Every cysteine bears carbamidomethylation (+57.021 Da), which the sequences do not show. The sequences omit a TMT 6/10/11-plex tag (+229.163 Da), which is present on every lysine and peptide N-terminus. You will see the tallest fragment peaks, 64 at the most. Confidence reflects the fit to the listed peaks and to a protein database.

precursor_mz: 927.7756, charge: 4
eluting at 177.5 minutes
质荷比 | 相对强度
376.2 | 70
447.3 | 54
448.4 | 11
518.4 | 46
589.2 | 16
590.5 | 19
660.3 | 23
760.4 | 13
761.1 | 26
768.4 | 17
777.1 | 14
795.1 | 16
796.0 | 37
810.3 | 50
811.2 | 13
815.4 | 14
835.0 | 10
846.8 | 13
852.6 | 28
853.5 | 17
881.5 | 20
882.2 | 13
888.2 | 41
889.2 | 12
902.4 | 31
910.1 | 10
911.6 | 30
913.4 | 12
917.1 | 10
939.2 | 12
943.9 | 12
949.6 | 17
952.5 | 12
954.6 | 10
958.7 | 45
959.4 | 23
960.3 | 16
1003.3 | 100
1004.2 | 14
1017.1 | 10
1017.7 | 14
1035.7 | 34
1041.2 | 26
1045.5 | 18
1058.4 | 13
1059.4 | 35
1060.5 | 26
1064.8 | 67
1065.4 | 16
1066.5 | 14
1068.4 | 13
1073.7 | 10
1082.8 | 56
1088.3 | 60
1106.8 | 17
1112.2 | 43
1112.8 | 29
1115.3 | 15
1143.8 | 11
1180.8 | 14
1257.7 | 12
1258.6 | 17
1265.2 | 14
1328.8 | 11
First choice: ALQLLLANNPELVDSLANPQTFATVGGAAAAAK
How sure: 0.90
Formula: C160[13C]8H277N41[15N]2O50 | Theoretical neutral mass: 3707.0664 Da | Error: +1.9 ppm | Intensity explained: 31% | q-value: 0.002 | Protein match: CRE-RME-8 protein (PAPYR_609, A0ABQ8UXX0) | Taxon: Paratrimastix pyriformis | Neutral mass: 3707.073 Da
Labelled peaks: 1003.3 = b17++; 376.2 = y1; 447.3 = y2; 518.4 = y3; 958.7 = b16-H2O++; 888.2 = y17++; 852.6 = y16++; 660.3 = y5; 881.5 = b6; 1045.5 = y10 or y20++; 589.2 = y4; 952.5 = b7; 448.4 = y2 13C

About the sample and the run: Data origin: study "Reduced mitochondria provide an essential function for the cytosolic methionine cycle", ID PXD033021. Organism of origin: Paratrimastix pyriformis. Sample conditions: material: cells; tmt channels: differential centrifugation subcellular fractions (LOPIT). The sample was digested using trypsin. MS instrument: Orbitrap Fusion | fragmentation: CID. Fragment tolerance: 0.5 m/z.